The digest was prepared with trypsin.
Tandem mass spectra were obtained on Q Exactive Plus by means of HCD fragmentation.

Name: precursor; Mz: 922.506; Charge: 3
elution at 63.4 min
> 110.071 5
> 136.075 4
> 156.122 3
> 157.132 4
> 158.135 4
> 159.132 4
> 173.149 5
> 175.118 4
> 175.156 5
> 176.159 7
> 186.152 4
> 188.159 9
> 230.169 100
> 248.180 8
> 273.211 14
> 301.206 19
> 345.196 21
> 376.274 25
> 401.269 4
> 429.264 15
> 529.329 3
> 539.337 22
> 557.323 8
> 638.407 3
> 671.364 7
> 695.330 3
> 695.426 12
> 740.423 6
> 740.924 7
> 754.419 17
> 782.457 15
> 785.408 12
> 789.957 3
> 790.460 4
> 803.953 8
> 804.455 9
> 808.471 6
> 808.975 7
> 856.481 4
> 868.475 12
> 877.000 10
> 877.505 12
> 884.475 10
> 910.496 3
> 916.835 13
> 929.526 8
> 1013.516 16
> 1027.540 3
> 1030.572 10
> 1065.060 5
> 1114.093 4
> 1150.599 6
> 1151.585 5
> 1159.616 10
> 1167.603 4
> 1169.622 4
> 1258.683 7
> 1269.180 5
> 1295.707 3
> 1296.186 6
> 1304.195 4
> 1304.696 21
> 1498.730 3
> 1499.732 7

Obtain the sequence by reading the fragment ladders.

Precursor neutral mass is 2764.496 Da (m/z 922.506, charge state 3+).

y fragments, read from the C-terminus, starting with one water and one proton (19.018):
y1 376.274: +357.256 = K(+229.16)
y2 539.337: +163.063 = Y
y3 638.407: +99.070 = V
y4 695.426: +57.019 = G
y5 782.457: +87.031 = S
y6 929.526: +147.069 = F
y7 1030.572: +101.046 = T
y8 1159.616: +129.044 = E
y9 1258.683: +99.067 = V
Going from the last y ion to the whole peptide (MH+): 1506.82 = unidentified residues

From a start of one proton (1.007), the b ions read from the N-terminal end:
b1 301.206: +300.199 = A with the terminal +229.16
b2 429.264: +128.058 = Q
b3 557.323: +128.059 = Q
b4 671.364: +114.041 = N
b5 785.408: +114.044 = N
b6 884.475: +99.067 = V
b7 1013.516: +129.041 = E

Joining the ladders at b 1013.516 and y 1258.683: 494.31 = perhaps H + K(+229.16) (order unknown)

Result: [+229.1629]-AQQNNVE(494.31 Da)VETFSGVYK[+229.1629], incomplete where a mass is shown.

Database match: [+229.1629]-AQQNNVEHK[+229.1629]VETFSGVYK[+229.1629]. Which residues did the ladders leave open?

- HK[+229.1629]: calculated 494.317, observed 494.31
Whole peptide: calculated 2764.512 Da, measured 2764.496.

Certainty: near certain, 99%
Annotated peaks: 230.169 is whole tag, 376.274 is y1, 539.337 is y2, 301.206 is b1, 754.419 is b9++, 1013.516 is b7, 429.264 is b2, 782.457 is y5, 273.211 is a1, 916.835 is p-NH3+++, 785.408 is b5, 868.475 is b11++, 877.505 is y11++ isotope, 695.426 is y4, 1159.616 is y8, 1030.572 is y7, 884.475 is b6, 877.000 is y11++, 804.455 is b10++ isotope, 803.953 is b10++, 557.323 is b3, 929.526 is y6, 1258.683 is y9, 808.975 is y10++ isotope, 671.364 is b4, 808.471 is y10++, 110.071 is imm(H), 1114.093 is b16++, 401.269 is a2, 136.075 is imm(Y), 856.481 is a6, 638.407 is y3, 1027.540 is b14-NH3++, 529.329 is a3